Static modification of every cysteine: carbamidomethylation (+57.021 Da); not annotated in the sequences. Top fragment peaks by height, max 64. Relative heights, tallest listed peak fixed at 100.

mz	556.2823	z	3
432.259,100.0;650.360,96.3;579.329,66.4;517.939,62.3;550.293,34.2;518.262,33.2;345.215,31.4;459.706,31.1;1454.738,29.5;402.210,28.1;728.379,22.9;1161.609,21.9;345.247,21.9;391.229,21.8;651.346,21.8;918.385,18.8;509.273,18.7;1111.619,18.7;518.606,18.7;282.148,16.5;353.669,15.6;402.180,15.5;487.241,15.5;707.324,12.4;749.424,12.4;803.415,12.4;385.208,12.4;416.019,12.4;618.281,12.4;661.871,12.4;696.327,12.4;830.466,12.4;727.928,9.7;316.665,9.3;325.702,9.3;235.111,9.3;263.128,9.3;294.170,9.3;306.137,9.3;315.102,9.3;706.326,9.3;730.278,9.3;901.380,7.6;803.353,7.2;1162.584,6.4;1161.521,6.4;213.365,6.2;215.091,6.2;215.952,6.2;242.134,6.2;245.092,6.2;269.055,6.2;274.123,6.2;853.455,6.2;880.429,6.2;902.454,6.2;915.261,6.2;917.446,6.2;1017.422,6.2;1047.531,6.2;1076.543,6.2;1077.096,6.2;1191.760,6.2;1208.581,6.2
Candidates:
1. DPHRPAEDVAFSVAR - 0.99
PTMs: none
Chemical formula: C72H111N23O23
Theoretical neutral mass: 1665.8223 Da
Intensity explained: 53%
Bonds covered: 9 of 14
Organism: Corchorus olitorius
Precursor neutral mass: 1665.825 Da
Order taken from the database: H3-R4, P5-E7, V13-R15
Peak identities: 345.215 is y(3) +VAR | 432.259 is y(4) +S | 579.329 is y(5) +F | 650.360 is y(6) +A | 749.424 is y(7) +V | 1161.609 is y(11) | 1454.738 is y(13) +HR | 517.939 is y(14)^3 +P | 803.353 is b(7) | 402.180 is b(7)^2 | 918.385 is b(8) +D | 459.706 is b(8)^2 | 618.281 is b(11)^2 +VAF | 316.665 is y(6)-18^2 | 1047.531 is y(10)-17 | 901.380 is b(8)-17 | 550.293 is prec-18^3 | 294.170 is internal HR | 306.137 is internal AFS

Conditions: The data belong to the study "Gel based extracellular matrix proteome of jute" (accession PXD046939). The sample under study is from Corchorus olitorius. Recorded for this sample: strain: O-4; material: seedling. enzyme=trypsin. Analysis was carried out on TripleTOF 6600.